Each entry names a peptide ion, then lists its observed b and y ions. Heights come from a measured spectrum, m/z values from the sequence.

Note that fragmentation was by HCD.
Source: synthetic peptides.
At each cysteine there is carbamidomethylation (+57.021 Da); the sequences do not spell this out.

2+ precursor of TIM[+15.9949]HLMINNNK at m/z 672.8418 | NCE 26
147.113 8 y(1)
215.139 12 b(2)
261.156 10 y(2)
362.174 9 b(3)
375.199 10 y(3)
489.242 15 y(4)
492.258 10 y(8) 2+
499.233 11 b(4)
565.776 100 y(9) 2+
602.326 15 y(5)
612.317 25 b(5)
622.318 7 y(10) 2+
733.366 39 y(6)
743.358 16 b(6)
846.450 23 y(7)
856.442 19 b(7)
970.485 9 b(8)
983.509 35 y(8)
1084.528 9 b(9)
1130.545 16 y(9)
1198.571 4 b(10)

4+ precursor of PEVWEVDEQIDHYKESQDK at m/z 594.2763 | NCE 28
147.113 5 y(1)
227.103 17 b(2)
262.140 4 y(2)
326.171 23 b(3)
390.198 1 y(3)
421.539 2 y(10) 3+
449.219 3 y(7) 2+
477.230 6 y(4)
507.239 4 y(12) 3+
512.250 19 b(4)
517.749 12 y(8) 2+
545.581 15 y(13) 3+
575.262 22 y(9) 2+
578.604 6 y(14) 3+
590.277 6 b(14) 3+
606.273 5 y(5)
631.804 40 y(10) 2+
641.293 85 b(5)
683.645 3 y(16) 3+
695.833 31 y(11) 2+
734.368 5 y(6)
740.361 13 b(6)
743.331 7 b(18) 3+
760.355 39 y(12) 2+
817.868 100 y(13) 2+
855.388 13 b(7)
867.402 20 y(14) 2+
897.431 5 y(7)
931.924 7 y(15) 2+
984.431 3 b(8)
1024.963 2 y(16) 2+
1034.490 4 y(8)
1112.490 1 b(9)
1149.517 4 y(9)

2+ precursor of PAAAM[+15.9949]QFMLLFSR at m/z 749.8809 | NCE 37
169.097 100 b(2)
175.119 54 y(1)
240.134 95 b(3)
262.151 10 y(2)
311.171 24 b(4)
409.219 22 y(3)
458.207 5 b(5)
522.303 25 y(4)
635.388 24 y(5)
766.428 35 y(6)
913.496 55 y(7)
1041.555 40 y(8)

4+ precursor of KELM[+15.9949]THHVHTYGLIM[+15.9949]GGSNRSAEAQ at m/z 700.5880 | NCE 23
147.076 53 y(1)
218.114 26 y(2)
347.156 3 y(3)
484.235 3 b(12) 3+
488.726 3 y(10) 2+
521.929 9 b(13) 3+
559.624 9 b(14) 3+
562.243 10 y(11) 2+
565.282 2 b(9) 2+
608.636 26 b(15) 3+
618.786 2 y(12) 2+
627.643 5 b(16) 3+
646.650 5 b(17) 3+
697.338 3 b(11) 2+
725.848 7 b(12) 2+
765.709 3 b(20) 3+
775.369 3 y(7)
782.390 41 b(13) 2+
794.720 3 b(21) 3+
818.399 17 b(22) 3+
838.932 40 b(14) 2+
861.413 100 b(23) 3+
862.401 24 y(8)
885.092 95 b(24) 3+
912.450 12 b(15) 2+
919.423 3 y(9)
976.444 22 y(10)
1123.480 5 y(11)

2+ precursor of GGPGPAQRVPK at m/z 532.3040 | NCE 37
115.050 2 b(2)
147.113 12 y(1)
212.103 16 b(3)
244.166 68 y(2)
269.124 24 b(4)
343.234 4 y(3)
349.719 1 y(6) 2+
361.191 2 b(8) 2+
366.177 2 b(5)
398.245 64 y(7) 2+
410.725 2 b(9) 2+
426.756 31 y(8) 2+
437.214 3 b(6)
459.251 2 b(10) 2+
475.283 80 y(9) 2+
499.335 13 y(4)
503.793 13 y(10) 2+
627.394 24 y(5)
698.431 26 y(6)
721.374 26 b(8)
795.484 100 y(7)
820.442 20 b(9)
852.505 92 y(8)
949.558 5 y(9)

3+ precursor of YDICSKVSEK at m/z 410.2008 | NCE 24
147.113 7 y(1)
279.098 10 b(2)
339.195 1 y(6) 2+
363.187 6 y(3)
419.210 25 y(7) 2+
462.256 5 y(4)
475.752 49 y(8) 2+
533.266 100 y(9) 2+
590.351 2 y(5)
677.383 13 y(6)
837.413 19 y(7)

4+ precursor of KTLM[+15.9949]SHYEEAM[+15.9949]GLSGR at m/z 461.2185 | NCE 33
160.090 2 y(3) 2+
175.119 26 y(1)
230.150 2 b(2)
232.140 10 y(2)
318.660 1 y(6) 2+
319.172 100 y(3)
357.684 4 b(6) 2+
432.257 12 y(4)
439.215 6 b(7) 2+
489.278 60 y(5)
503.737 26 b(8) 2+
568.258 49 b(9) 2+
577.301 2 b(5)
603.777 41 b(10) 2+
636.313 3 y(6)
677.294 3 b(11) 2+
705.805 4 b(12) 2+
714.360 6 b(6)
877.424 1 b(7)

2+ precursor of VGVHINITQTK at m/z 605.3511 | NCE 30
147.113 16 y(1)
157.097 4 b(2)
248.160 26 y(2)
256.166 2 b(3)
376.219 6 y(3)
393.224 33 b(4)
417.745 1 b(8) 2+
477.267 18 y(4)
477.772 100 y(8) 2+
506.309 19 b(5)
527.306 15 y(9) 2+
555.817 30 y(10) 2+
590.351 7 y(5)
620.352 10 b(6)
704.394 45 y(6)
733.436 14 b(7)
817.478 54 y(7)
834.483 8 b(8)
954.537 21 y(8)
962.542 10 b(9)
1063.589 4 b(10)
1110.627 1 y(10)

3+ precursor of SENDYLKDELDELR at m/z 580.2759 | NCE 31
175.119 13 y(1)
217.082 72 b(2)
288.203 39 y(2)
323.182 3 y(5) 2+
331.125 4 b(3)
417.246 30 y(3)
446.152 8 b(4)
509.264 34 y(8) 2+
532.273 59 y(4)
565.806 24 y(9) 2+
609.215 2 b(5)
645.357 32 y(5)
647.338 32 y(10) 2+
704.851 27 y(11) 2+
761.873 100 y(12) 2+
774.399 25 y(6)
826.394 9 y(13) 2+
889.426 71 y(7)
965.421 3 b(8)
1017.521 39 y(8)
1094.464 5 b(9)
1130.605 15 y(9)
1293.668 2 y(10)

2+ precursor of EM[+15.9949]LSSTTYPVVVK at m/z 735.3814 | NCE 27
147.113 16 y(1)
246.181 29 y(2)
277.085 82 b(2)
345.250 20 y(3)
390.169 27 b(3)
444.318 2 y(4)
477.201 10 b(4)
541.371 88 y(5)
564.233 1 b(5)
597.342 2 y(11) 2+
670.860 3 y(12) 2+
704.434 36 y(6)
805.482 47 y(7)
906.529 53 y(8)
929.392 2 b(8)
993.562 81 y(9)
1080.594 100 y(10)
1193.678 62 y(11)

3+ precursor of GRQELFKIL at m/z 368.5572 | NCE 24
132.102 16 y(1)
214.130 13 b(2)
236.119 13 b(4) 2+
245.186 5 y(2)
260.678 5 y(4) 2+
292.661 4 b(5) 2+
317.220 2 y(5) 2+
342.188 24 b(3)
373.281 18 y(3)
471.231 100 b(4)
486.785 16 b(8) 2+
520.349 56 y(4)
584.315 11 b(5)
633.433 5 y(5)
731.383 12 b(6)
859.478 4 b(7)

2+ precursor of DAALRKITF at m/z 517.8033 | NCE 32
166.086 44 y(1)
187.071 74 b(2)
258.108 32 b(3)
267.134 100 y(2)
328.198 2 b(6) 2+
371.193 3 b(4)
380.218 1 y(3)
384.740 31 b(7) 2+
389.253 8 y(6) 2+
424.771 42 y(7) 2+
435.264 33 b(8) 2+
460.290 61 y(8) 2+
508.313 5 y(4)
527.294 13 b(5)
655.389 61 b(6)
664.414 22 y(5)
768.473 72 b(7)
777.498 32 y(6)
848.535 45 y(7)
869.520 8 b(8)
919.572 1 y(8)